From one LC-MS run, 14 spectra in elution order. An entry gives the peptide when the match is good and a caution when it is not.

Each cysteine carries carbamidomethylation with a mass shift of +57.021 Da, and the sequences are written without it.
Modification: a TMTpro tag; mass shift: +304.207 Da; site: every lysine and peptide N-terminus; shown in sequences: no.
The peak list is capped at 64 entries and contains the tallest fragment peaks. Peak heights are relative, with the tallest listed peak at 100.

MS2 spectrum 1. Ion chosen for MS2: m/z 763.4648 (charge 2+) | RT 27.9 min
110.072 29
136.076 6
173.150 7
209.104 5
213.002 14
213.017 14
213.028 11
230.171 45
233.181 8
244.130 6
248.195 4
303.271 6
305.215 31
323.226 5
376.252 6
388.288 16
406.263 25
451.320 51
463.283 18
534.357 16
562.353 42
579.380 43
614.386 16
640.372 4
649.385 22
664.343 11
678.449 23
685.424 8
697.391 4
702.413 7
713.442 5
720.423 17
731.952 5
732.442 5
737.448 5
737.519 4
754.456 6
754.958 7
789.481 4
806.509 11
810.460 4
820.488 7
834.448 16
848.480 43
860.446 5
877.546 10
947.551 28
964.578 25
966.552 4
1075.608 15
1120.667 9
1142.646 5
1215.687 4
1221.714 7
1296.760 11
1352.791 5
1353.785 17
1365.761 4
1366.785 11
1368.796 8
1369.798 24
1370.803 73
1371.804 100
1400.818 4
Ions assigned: y1 at 451.320 | y2 at 579.380 | y3 at 678.449 | y4 at 806.509 | y5 at 877.546 | y6 at 964.578 | y8 at 1120.667 | b1 at 406.263 | b2 at 463.283 | b3 at 562.353 | b4 at 649.385 | b5 at 720.423 | b6 at 848.480 | b7 at 947.551 | b8 at 1075.608 | y4-NH3 at 789.481 | b5-H2O at 702.413 | a3 at 534.357 | a6 at 820.488 | precursor-H2O^2 at 754.456 | precursor-NH3^2 at 754.958 | internal GVS at 244.130 | intact tag at 305.215
Proposed peptide: TGVSAQVQK
Confidence: high
Precursor mass error: +1.9 ppm | Backbone bonds with an ion: 8 of 8 | From protein: Calpain-1 catalytic subunit (CAPN1, P07384) | Position in protein: 12-20 | Order taken from the database: none

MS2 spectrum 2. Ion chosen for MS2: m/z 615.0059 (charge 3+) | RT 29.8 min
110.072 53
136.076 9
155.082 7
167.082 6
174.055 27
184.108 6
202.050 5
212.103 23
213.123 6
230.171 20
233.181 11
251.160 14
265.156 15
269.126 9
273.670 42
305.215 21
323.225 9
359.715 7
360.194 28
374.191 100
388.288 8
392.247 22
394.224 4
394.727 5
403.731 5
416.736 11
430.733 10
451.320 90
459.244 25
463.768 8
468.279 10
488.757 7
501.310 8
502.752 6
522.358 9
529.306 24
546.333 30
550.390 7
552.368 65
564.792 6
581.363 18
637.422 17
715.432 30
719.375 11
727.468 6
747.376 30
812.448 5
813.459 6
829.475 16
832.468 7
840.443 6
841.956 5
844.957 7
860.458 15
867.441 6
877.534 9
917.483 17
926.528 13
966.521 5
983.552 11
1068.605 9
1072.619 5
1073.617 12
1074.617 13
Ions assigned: y1 at 451.320 | y2 at 552.368 | y3 at 715.432 | y4 at 829.475 | y5 at 926.528 | y5^2 at 463.768 | y6 at 983.552 | b1 at 392.247 | b2 at 529.306 | b2^2 at 265.156 | b3 at 747.376 | b3^2 at 374.191 | b4 at 860.458 | b4^2 at 430.733 | b5 at 917.483 | b5^2 at 459.244 | b7^2 at 564.792 | y4-NH3 at 812.448 | y6-NH3 at 966.521 | a2 at 501.310 | a3 at 719.375 | a4 at 832.468 | internal GP at 155.082 | internal PN-CO at 184.108 | internal PN at 212.103 | internal GPN at 269.126 | Imm-H at 110.072 | Imm-Y at 136.076 | intact tag at 305.215
Proposed peptide: SHW[Dioxidation]LGPNYTK
Confidence: fairly high
Precursor mass error: +2.0 ppm | Backbone bonds with an ion: 9 of 9 | From protein: AMP deaminase 2 (AMPD2, Q01433) | Position in protein: 759-768 | Order taken from the database: none

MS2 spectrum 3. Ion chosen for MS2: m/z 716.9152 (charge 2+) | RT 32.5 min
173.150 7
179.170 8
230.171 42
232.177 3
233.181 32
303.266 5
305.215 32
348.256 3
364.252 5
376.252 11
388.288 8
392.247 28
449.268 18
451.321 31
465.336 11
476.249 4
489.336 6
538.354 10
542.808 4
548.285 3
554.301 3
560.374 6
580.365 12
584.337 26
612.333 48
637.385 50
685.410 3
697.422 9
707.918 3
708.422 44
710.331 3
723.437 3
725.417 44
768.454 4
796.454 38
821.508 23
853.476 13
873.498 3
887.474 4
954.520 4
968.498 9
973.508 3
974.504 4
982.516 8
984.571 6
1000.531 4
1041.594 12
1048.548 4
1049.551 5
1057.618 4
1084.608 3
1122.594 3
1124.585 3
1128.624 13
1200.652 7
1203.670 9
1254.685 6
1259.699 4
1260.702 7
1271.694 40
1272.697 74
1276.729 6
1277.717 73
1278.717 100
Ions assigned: none
Proposed peptide: no peptide assigned

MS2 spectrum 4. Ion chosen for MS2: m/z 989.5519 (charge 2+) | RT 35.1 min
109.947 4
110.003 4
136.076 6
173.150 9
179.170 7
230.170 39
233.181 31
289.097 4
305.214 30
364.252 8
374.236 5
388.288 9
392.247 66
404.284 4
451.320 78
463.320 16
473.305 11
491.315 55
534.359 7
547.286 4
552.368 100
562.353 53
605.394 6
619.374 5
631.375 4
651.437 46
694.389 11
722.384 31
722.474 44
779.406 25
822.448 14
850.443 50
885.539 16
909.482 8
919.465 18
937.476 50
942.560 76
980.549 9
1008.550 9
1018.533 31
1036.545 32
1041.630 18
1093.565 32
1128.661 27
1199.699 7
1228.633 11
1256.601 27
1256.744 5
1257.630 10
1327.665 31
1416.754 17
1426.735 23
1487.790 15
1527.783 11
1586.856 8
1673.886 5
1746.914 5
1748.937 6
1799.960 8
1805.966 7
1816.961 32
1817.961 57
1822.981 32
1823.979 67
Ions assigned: y1 at 451.320 | y2 at 552.368 | y3 at 651.437 | y4 at 722.474 | y5 at 885.539 | y6 at 942.560 | y7 at 1041.630 | y8 at 1128.661 | y9 at 1199.699 | y11 at 1416.754 | y12 at 1487.790 | y13 at 1586.856 | b1 at 392.247 | b2 at 491.315 | b3 at 562.353 | b4 at 722.384 | b5 at 779.406 | b6 at 850.443 | b7 at 937.476 | b8 at 1036.545 | b9 at 1093.565 | b11 at 1327.665 | b12 at 1426.735 | b13 at 1527.783 | b2-H2O at 473.305 | b7-H2O at 919.465 | b8-H2O at 1018.533 | a1 at 364.252 | a2 at 463.320 | a3 at 534.359 | a4 at 694.389 | a6 at 822.448 | a7 at 909.482 | a8 at 1008.550 | precursor-H2O^2 at 980.549 | internal ACG at 289.097 | Imm-Y at 136.076 | intact tag at 305.214
Proposed peptide: SVACGASVGYAVTK
Confidence: high
Precursor mass error: +2.1 ppm | Backbone bonds with an ion: 13 of 13 | From protein: Regulator of chromosome condensation (RCC1, P18754) | Position in protein: 349-362 | Order taken from the database: none

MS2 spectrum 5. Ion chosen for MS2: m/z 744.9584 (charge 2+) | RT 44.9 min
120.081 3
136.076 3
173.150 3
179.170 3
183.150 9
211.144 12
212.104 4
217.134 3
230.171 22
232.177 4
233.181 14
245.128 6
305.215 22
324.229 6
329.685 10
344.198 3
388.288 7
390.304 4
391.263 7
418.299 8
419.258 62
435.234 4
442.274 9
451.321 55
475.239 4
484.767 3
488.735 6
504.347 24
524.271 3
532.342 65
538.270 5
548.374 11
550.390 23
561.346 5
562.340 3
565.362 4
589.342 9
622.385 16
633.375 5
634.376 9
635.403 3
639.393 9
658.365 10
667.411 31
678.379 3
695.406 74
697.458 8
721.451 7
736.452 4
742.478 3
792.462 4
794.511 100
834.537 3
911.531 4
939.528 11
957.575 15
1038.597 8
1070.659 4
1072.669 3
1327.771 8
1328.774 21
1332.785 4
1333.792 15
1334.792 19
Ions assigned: y1 at 451.321 | y2 at 550.390 | y3 at 697.458 | y4 at 794.511 | y5 at 957.575 | y6 at 1070.659 | b1 at 419.258 | b2 at 532.342 | b3 at 695.406 | b4 at 792.462 | b5 at 939.528 | b6 at 1038.597 | b3-NH3 at 678.379 | a1 at 391.263 | a2 at 504.347 | a3 at 667.411 | a5 at 911.531 | precursor-NH3^2 at 736.452 | internal PF-CO at 217.134 | internal PF at 245.128 | internal PFV at 344.198 | Imm-F at 120.081 | Imm-Y at 136.076 | intact tag at 305.215
Proposed peptide: NLYPFVK
Confidence: high
Precursor mass error: +1.7 ppm | Backbone bonds with an ion: 6 of 6 | From protein: Bifunctional purine biosynthesis protein ATIC (ATIC, P31939) | Position in protein: 102-108 | Order taken from the database: none

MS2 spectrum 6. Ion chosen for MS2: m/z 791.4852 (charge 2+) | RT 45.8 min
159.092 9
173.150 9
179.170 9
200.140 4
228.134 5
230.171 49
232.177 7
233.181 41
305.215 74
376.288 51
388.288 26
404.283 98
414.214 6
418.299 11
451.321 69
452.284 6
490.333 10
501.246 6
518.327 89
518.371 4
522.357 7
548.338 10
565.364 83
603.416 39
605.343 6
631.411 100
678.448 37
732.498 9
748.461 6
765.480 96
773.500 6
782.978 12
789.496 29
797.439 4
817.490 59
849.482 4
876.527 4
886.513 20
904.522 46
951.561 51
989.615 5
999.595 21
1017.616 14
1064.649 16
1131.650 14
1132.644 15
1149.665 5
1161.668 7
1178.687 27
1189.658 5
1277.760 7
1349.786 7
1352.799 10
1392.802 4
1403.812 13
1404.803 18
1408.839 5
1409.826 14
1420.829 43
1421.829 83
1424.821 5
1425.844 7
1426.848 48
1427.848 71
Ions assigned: y1 at 451.321 | y2 at 565.364 | y3 at 678.448 | y4 at 765.480 | y5 at 951.561 | y6 at 1064.649 | y7 at 1178.687 | b1 at 404.283 | b2 at 518.327 | b3 at 631.411 | b4 at 817.490 | b5 at 904.522 | b6 at 1017.616 | b7 at 1131.650 | y2-NH3 at 548.338 | y4-NH3 at 748.461 | y7-NH3 at 1161.668 | b5-H2O at 886.513 | b6-H2O at 999.595 | a1 at 376.288 | a2 at 490.333 | a3 at 603.416 | a4 at 789.496 | a5 at 876.527 | a6 at 989.615 | precursor-NH3^2 at 782.978 | internal NL-CO at 200.140 | internal NL at 228.134 | internal NLW at 414.214 | internal NLWS at 501.246 | Imm-W at 159.092 | intact tag at 305.215 | b7 isotope at 1132.644
Proposed peptide: VNLWSINK
Confidence: high
Precursor mass error: +1.4 ppm | Backbone bonds with an ion: 7 of 7 | From protein: Katanin p80 WD40 repeat-containing subunit B1 (KATNB1, Q9BVA0) | Position in protein: 45-52 | Order taken from the database: none

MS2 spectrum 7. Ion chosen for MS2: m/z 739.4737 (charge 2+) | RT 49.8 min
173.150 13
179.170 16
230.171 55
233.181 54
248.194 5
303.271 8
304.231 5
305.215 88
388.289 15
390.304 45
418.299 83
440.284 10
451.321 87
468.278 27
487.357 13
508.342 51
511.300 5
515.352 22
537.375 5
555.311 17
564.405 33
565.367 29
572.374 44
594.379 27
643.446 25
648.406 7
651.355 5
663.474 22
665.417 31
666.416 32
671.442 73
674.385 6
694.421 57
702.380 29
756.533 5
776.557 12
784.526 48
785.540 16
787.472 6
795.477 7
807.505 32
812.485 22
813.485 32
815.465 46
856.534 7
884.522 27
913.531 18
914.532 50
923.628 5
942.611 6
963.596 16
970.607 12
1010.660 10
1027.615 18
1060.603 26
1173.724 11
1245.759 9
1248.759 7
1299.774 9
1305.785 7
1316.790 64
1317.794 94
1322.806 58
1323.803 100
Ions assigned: y1 at 451.321 | y2 at 564.405 | y3 at 663.474 | y4 at 776.557 | y5 at 923.628 | y6 at 1010.660 | b1 at 468.278 | b2 at 555.311 | b3 at 702.380 | b4 at 815.465 | b5 at 914.532 | b6 at 1027.615 | a1 at 440.284 | a3 at 674.385 | a4 at 787.472 | intact tag at 305.215
Proposed peptide: YSFLVLK
Confidence: fairly high
Precursor mass error: +8.6 ppm | Backbone bonds with an ion: 6 of 6 | Order taken from the database: none
Probably mixed in: PLGVIWGK [z=2] - y2 at 508.342 | b2 at 515.352 | b3 at 572.374 | b4 at 671.442 | y3 at 694.421 | b5 at 784.526 | y4 at 807.505 | y6 at 963.596 | b6 at 970.607

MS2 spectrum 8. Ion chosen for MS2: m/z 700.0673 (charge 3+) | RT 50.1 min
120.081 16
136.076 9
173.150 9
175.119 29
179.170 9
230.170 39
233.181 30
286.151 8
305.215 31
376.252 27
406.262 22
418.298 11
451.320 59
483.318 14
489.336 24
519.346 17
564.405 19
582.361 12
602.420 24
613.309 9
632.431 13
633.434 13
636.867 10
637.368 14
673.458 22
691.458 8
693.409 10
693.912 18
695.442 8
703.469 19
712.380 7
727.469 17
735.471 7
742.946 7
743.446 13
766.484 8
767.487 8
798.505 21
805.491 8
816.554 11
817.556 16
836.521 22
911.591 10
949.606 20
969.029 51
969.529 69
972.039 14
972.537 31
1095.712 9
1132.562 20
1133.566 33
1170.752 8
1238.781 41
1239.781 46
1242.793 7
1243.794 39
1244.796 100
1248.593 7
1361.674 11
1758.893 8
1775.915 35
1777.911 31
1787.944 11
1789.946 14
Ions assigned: y1 at 175.119 | y4 at 613.309 | y5 at 712.380 | y7 at 972.537 | y8 at 1132.562 | b3^2 at 483.318 | b5^2 at 636.867 | b6^2 at 693.409 | b7^2 at 742.946 | y2-NH3 at 286.151 | Imm-F at 120.081 | Imm-Y at 136.076 | intact tag at 305.215 | b5^2 isotope at 637.368 | b6^2 isotope at 693.912 | b7^2 isotope at 743.446 | y8 isotope at 1133.566
Proposed peptide: KLDCFLVYFQR with an M+1 precursor
Confidence: fairly high
Backbone bonds with an ion: 6 of 10 | From protein: Regulator of nonsense transcripts 2 (UPF2, Q9HAU5) | Position in protein: 941-951 | Order taken from the database: K1-D3, Y8-Q10

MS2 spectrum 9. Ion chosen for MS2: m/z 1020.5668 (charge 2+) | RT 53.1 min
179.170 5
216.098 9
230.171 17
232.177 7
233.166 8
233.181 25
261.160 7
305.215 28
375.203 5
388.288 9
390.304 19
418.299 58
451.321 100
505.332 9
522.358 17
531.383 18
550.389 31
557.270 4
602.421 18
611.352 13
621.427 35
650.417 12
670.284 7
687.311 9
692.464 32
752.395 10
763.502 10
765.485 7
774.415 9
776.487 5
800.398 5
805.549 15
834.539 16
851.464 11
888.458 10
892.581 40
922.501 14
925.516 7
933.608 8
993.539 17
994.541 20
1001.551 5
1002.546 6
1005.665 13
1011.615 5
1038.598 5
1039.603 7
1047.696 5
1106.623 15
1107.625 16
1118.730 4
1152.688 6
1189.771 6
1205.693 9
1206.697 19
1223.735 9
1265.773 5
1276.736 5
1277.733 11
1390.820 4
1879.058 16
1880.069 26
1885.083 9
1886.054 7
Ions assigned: y1 at 451.321 | y2 at 611.352 | y3 at 774.415 | y4 at 888.458 | y5 at 1001.551 | b1 at 418.299 | b2 at 531.383 | b3 at 602.421 | b4 at 765.485 | b5 at 925.516 | b6 at 1038.598 | a1 at 390.304 | intact tag at 305.215 | y5 isotope at 1002.546 | b6 isotope at 1039.603
Proposed peptide: LLAYCLLNYCK with an M+1 precursor
Confidence: fairly high
Backbone bonds with an ion: 10 of 10 | From protein: Transformation/transcription domain-associated protein (TRRAP, Q9Y4A5) | Position in protein: 1695-1705 | Order taken from the database: none

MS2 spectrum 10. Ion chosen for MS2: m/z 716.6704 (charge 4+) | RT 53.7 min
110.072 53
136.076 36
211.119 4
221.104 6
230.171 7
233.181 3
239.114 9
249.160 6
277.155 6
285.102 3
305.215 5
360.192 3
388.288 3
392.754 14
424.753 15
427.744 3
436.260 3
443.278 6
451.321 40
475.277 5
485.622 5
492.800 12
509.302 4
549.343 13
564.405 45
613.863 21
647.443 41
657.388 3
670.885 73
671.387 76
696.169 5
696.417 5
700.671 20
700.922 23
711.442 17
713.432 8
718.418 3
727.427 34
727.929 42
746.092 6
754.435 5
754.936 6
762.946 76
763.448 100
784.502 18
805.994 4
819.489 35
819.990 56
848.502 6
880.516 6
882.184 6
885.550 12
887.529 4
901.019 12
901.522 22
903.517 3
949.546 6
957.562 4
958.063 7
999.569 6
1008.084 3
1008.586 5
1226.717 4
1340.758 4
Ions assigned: y1 at 451.321 | y2 at 564.405 | y3 at 711.442 | y4 at 848.502 | y4^2 at 424.753 | y5 at 949.546 | y5^2 at 475.277 | b5^2 at 436.260 | b6^2 at 492.800 | b7^2 at 549.343 | b8 at 1226.717 | b8^2 at 613.863 | b9 at 1340.758 | b9^2 at 670.885 | b10^2 at 727.427 | b11^2 at 762.946 | b12^2 at 819.489 | b13^2 at 901.019 | b14^2 at 957.562 | b15^2 at 1008.084 | y3-CH4SO at 647.443 | y4-CH4SO at 784.502 | y4-CH4SO^2 at 392.754 | y5-CH4SO at 885.550 | y5-CH4SO^2 at 443.278 | b5-NH3^2 at 427.744 | b10-H2O^2 at 718.418 | b11-NH3^2 at 754.435 | b15-NH3^2 at 999.569 | internal TH-CO at 211.119 | internal TH-H2O at 221.104 | internal TH at 239.114 | internal LY-CO at 249.160 | internal LY at 277.155 | internal HM[Oxidation] at 285.102 | Imm-H at 110.072 | Imm-Y at 136.076 | intact tag at 305.215 | b9^2 isotope at 671.387 | b10^2 isotope at 727.929 | b11-NH3^2 isotope at 754.936 | b11^2 isotope at 763.448 | b12^2 isotope at 819.990 | b13^2 isotope at 901.522 | b14^2 isotope at 958.063 | b15^2 isotope at 1008.586
Proposed peptide: RPNQALLENIALYLTHM[Oxidation]LK with an M+1 precursor
Confidence: fairly high
Backbone bonds with an ion: 14 of 18 | From protein: Cysteine--tRNA ligase, cytoplasmic (CARS1, P49589) | Position in protein: 538-556 | Order taken from the database: R1-A5

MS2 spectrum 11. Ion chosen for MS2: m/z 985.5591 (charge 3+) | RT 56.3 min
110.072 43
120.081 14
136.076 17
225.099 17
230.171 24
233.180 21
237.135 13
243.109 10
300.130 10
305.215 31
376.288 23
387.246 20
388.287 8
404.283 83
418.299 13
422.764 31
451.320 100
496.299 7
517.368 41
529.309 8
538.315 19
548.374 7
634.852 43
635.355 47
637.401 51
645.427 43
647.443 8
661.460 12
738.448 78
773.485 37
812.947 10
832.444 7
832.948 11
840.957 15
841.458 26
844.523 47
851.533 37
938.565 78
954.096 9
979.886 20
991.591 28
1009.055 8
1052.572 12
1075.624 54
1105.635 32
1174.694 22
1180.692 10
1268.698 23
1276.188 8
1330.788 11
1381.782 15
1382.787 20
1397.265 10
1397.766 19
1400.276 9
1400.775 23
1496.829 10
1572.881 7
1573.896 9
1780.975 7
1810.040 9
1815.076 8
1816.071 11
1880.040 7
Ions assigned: y1 at 451.320 | y2 at 637.401 | y3 at 738.448 | y4 at 851.533 | y5 at 938.565 | y6 at 1075.624 | y6^2 at 538.315 | y7 at 1174.694 | y9 at 1330.788 | y11 at 1572.881 | b1 at 404.283 | b2 at 517.368 | b3 at 645.427 | b4 at 773.485 | b5 at 844.523 | b6 at 991.591 | b7 at 1105.635 | b8 at 1268.698 | b9 at 1381.782 | y6-H2O^2 at 529.309 | a1 at 376.288 | internal HS at 225.099 | internal VH at 237.135 | internal NQ at 243.109 | internal NQG at 300.130 | Imm-H at 110.072 | Imm-F at 120.081 | Imm-Y at 136.076 | intact tag at 305.215 | b9 isotope at 1382.787 | y11 isotope at 1573.896
Proposed peptide: VLQQAFNYLNQGVVHSITWK with an M+1 precursor
Confidence: fairly high
Backbone bonds with an ion: 17 of 19 | From protein: Importin-8 (IPO8, O15397) | Position in protein: 322-341 | Order taken from the database: N10-Q11, G12-V13

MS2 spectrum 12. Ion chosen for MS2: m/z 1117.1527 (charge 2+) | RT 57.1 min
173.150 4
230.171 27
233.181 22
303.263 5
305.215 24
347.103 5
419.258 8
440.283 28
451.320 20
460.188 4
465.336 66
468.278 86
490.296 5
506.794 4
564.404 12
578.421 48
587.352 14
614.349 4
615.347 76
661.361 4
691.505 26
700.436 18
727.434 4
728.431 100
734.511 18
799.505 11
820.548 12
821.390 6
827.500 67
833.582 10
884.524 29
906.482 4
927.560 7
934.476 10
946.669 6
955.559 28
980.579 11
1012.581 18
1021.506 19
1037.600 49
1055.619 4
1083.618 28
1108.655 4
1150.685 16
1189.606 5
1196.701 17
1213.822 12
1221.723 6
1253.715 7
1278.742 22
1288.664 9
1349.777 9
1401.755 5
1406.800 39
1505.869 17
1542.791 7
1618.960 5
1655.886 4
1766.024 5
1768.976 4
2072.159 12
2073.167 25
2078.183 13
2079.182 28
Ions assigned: none
Proposed peptide: no confident match

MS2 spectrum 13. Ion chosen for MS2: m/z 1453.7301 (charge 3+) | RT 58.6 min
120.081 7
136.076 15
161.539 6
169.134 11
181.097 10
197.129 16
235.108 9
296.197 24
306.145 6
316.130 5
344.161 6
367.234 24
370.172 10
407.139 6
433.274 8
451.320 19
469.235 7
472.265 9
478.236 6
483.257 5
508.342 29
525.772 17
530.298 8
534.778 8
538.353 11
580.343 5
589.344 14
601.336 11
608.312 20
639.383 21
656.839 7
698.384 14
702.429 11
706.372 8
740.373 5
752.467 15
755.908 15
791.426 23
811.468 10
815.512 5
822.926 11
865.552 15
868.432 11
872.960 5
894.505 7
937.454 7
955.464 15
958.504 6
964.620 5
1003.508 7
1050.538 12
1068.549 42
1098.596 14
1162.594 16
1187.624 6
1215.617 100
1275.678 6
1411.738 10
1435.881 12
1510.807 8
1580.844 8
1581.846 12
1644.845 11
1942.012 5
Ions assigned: y1 at 451.320 | y2 at 538.353 | y3 at 698.384 | y4 at 811.468 | y5 at 958.504 | y7 at 1162.594 | y8 at 1275.678 | y12 at 1644.845 | y12^2 at 822.926 | y15^2 at 1003.508 | b1 at 433.274 | b2 at 580.343 | b3 at 740.373 | b4 at 868.432 | b5 at 955.464 | b6 at 1068.549 | b7 at 1215.617 | b9 at 1411.738 | b10 at 1510.807 | b11 at 1581.846 | y5-CH4SO at 894.505 | y7-CH4SO at 1098.596 | y12-CH4SO at 1580.844 | y15-CH4SO at 1942.012 | b5-H2O at 937.454 | b6-H2O at 1050.538 | a7 at 1187.624 | internal PV-CO at 169.134 | internal PV at 197.129 | internal AY at 235.108 | internal PVV at 296.197 | internal AYA at 306.145 | internal PVVA at 367.234 | internal PSGQ at 370.172 | internal PSGQI at 483.257 | internal PVVAY at 530.298 | internal PVVAYA at 601.336 | Imm-F at 120.081 | Imm-Y at 136.076
Proposed peptide: QFCQSLFPVVAYAYCTIPTYPSGQIGFM[Oxidation]LCSK with an M+1 precursor
Confidence: high
Backbone bonds with an ion: 19 of 31 | From protein: Spermidine synthase (SRM, P19623) | Position in protein: 222-253 | Order taken from the database: P8-V9, Y12-I17, P18-Y20, P21-Q24, G26-F27

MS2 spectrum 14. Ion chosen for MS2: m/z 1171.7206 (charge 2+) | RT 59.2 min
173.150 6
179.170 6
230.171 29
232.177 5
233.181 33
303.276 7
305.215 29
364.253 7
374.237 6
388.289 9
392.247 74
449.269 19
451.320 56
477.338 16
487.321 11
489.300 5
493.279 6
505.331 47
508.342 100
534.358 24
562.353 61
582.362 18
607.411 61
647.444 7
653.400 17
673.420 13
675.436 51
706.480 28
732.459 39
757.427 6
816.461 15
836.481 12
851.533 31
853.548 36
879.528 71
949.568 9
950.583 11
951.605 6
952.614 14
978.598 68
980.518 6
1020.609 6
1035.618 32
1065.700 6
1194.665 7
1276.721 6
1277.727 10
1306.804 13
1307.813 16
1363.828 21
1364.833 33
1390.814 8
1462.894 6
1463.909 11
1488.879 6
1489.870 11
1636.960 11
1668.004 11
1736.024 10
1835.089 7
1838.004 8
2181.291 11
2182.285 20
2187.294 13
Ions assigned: y1 at 451.320 | y2 at 508.342 | y3 at 607.411 | y4 at 706.480 | y5 at 853.548 | y6 at 952.614 | y7 at 1065.700 | y10 at 1306.804 | y11 at 1363.828 | y12 at 1462.894 | b1 at 392.247 | b2 at 449.269 | b3 at 562.353 | b4 at 675.436 | b5 at 732.459 | b6 at 879.528 | b7 at 978.598 | b8 at 1035.618 | b11 at 1276.721 | b13 at 1488.879 | a1 at 364.253 | a3 at 534.358 | a4 at 647.444 | a6 at 851.533 | intact tag at 305.215 | b11 isotope at 1277.727 | y10 isotope at 1307.813 | y11 isotope at 1364.833 | y12 isotope at 1463.909 | b13 isotope at 1489.870
Proposed peptide: SGLLGFVGPGSLVFVVGK with an M+1 precursor
Confidence: fairly high
Backbone bonds with an ion: 15 of 17 | From protein: Disco-interacting protein 2 homolog B (DIP2B, Q9P265) | Position in protein: 794-811 | Order taken from the database: P9-S11

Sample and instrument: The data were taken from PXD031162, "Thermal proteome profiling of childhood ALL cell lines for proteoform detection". The sample material stems from Homo sapiens. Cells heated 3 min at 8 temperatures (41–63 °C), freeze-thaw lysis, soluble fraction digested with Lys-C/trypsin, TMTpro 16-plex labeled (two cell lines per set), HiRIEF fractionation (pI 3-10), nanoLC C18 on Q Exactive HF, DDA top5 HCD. The protease here was trypsin. The spectra come from Q Exactive HF, and fragmentation was by HCD.